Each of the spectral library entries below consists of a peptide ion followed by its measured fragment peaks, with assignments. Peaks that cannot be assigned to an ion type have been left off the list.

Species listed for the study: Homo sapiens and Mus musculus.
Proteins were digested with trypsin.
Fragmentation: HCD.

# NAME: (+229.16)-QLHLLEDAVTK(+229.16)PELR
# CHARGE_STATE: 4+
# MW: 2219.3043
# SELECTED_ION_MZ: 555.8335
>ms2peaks
304.689; 999 "b3²⁺"
471.313; 638 "b2"
693.893; 607 "y10²⁺"
750.434; 588 "y11²⁺"
608.371; 538 "b3"
571.858; 369 "y8²⁺"
110.071; 365 "imm H"
361.231; 364 "b4²⁺"
629.373; 339 "y9²⁺"
358.229; 284 "b1"
288.202; 277 "y2"
230.170; 157 "cleaved tag"
539.808; 143 "b7²⁺"
514.299; 136 "y4"
806.976; 136 "y12²⁺"
175.118; 131 "y1"
486.804; 106 "y6²⁺"
580.375; 104 "a3"
536.340; 101 "y7²⁺"
684.887; 89 "y10-H2O²⁺"
497.271; 72 "y4-NH3"
199.180; 68 "int(LL-CO)"
721.450; 57 "b4"
482.296; 56 "b6²⁺"
417.770; 55 "b5²⁺"
575.327; 51 "b8²⁺"
227.175; 47 "int(LL)"
215.138; 31 "int(LE-CO)"
243.134; 29 "int(LE)"
459.314; 29 "int(TK(+229.16))"
741.428; 26 "y11-H2O²⁺"
227.101; 25 "int(PE)"
Confidence: 99%

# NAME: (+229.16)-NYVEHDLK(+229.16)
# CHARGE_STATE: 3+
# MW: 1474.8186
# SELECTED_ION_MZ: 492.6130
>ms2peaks
110.071; 999 "imm H"
507.276; 882 "b2"
489.359; 799 "y2"
604.387; 785 "y3"
735.386; 736 "b4"
376.275; 721 "y1"
230.170; 689 "cleaved tag"
606.347; 432 "b3"
344.213; 426 "b1"
479.282; 209 "a2"
253.093; 209 "int(HD)"
494.242; 206 "b6²⁺"
371.226; 186 "y4²⁺"
136.075; 174 "imm Y"
707.392; 152 "a4"
741.445; 118 "y4"
436.726; 117 "b5²⁺"
578.349; 114 "a3"
267.109; 96 "int(EH)"
249.098; 78 "int(EH-H2O)"
316.218; 56 "a1"
870.489; 46 "y5"
426.743; 41 "y5-H2O²⁺"
382.136; 40 "int(EHD)"
Confidence: 99%